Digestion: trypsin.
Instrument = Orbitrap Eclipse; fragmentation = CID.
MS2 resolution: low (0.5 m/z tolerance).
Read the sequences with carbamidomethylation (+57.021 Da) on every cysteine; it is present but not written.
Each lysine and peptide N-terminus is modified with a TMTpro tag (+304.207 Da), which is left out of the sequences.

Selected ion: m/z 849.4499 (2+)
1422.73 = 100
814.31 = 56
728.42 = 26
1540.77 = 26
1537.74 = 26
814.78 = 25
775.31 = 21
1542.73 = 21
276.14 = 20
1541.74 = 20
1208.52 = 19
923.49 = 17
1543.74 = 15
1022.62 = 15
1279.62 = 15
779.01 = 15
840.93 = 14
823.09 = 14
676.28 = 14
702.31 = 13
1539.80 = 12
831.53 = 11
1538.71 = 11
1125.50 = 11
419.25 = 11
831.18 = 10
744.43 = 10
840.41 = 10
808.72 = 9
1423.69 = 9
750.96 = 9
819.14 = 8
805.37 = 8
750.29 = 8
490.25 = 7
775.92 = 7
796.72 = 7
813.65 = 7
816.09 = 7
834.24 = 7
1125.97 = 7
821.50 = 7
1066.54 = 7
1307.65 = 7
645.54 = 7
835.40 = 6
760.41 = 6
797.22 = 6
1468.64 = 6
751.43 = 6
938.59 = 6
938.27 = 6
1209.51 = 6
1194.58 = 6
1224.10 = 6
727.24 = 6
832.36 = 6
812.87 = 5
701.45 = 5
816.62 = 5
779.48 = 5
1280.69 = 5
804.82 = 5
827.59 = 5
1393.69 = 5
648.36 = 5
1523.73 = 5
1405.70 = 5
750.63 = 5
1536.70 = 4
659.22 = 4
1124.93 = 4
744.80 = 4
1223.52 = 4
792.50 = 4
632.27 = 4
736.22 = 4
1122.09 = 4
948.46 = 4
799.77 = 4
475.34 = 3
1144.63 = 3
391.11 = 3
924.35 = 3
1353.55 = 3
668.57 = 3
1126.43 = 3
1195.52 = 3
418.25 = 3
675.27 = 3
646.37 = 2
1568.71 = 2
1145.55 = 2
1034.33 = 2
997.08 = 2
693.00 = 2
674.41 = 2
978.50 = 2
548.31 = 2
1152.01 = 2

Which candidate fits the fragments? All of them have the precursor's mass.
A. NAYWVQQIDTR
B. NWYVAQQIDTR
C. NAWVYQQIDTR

NAWVYQQIDTR, labeled C. Counting the matched b and y ions gives 14 for A, 13 for B and 18 for C.

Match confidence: very high
Peak annotations:
276.14 → y2
419.25 → b1
490.25 → b2
632.27 → y5
648.36 → a3
659.22 → b3-17
676.28 → b3
760.41 → y6
775.31 → b4
840.41 → prec-18^2
923.49 → y7
924.35 → y7 13C
938.59 → b5
1022.62 → y8
1066.54 → b6
1194.58 → b7
1195.52 → b7 13C
1208.52 → y9
1209.51 → y9 13C
1279.62 → y10
1280.69 → y10 13C
1307.65 → b8
1405.70 → b9-17
1422.73 → b9
1423.69 → b9 13C
1523.73 → b10